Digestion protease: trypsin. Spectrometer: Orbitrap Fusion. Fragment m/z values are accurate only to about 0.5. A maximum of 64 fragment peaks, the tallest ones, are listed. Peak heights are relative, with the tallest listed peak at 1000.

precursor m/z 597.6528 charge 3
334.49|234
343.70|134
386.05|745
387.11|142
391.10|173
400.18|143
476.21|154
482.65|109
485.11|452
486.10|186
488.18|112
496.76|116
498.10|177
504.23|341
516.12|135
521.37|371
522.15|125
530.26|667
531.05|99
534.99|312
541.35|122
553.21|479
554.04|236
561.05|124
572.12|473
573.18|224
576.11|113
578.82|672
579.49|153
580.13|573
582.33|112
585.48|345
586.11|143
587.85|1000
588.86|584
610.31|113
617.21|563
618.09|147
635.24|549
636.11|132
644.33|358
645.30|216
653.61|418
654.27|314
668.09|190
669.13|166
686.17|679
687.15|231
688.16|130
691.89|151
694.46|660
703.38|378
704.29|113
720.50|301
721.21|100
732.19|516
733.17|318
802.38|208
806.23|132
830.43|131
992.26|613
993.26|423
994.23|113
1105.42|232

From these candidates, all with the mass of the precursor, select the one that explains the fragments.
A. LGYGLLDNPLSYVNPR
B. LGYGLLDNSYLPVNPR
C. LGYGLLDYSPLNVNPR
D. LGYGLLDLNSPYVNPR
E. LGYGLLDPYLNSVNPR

E: LGYGLLDPYLNSVNPR. Matched b and y fragment ions: 10 for A, 11 for B, 10 for C, 10 for D and 16 for E.

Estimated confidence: 99%
Peak annotations: [(386.05, "y(3) +NPR"), (485.11, "y(4) +V"), (572.12, "y(5) +S"), (686.17, "y(6) +N"), (343.70, "y(6)(2+)"), (400.18, "y(7)(2+) +L"), (530.26, "y(9)(2+) +PY"), (587.85, "y(10)(2+) +D"), (644.33, "y(11)(2+) +L"), (391.10, "b(4)"), (504.23, "b(5) +L"), (617.21, "b(6) +L"), (732.19, "b(7) +D"), (992.26, "b(9) +PY"), (496.76, "b(9)(2+)"), (1105.42, "b(10) +L"), (553.21, "b(10)(2+)"), (610.31, "b(11)(2+) +N"), (653.61, "b(12)(2+) +S"), (703.38, "b(13)(2+) +V"), (691.89, "y(12)-18(2+)"), (830.43, "y(15)-18(2+)"), (694.46, "b(13)-18(2+)"), (387.11, "y(3) isotope"), (573.18, "y(5) isotope"), (618.09, "b(6) isotope"), (687.15, "y(6) isotope"), (733.17, "b(7) isotope"), (993.26, "b(9) isotope")]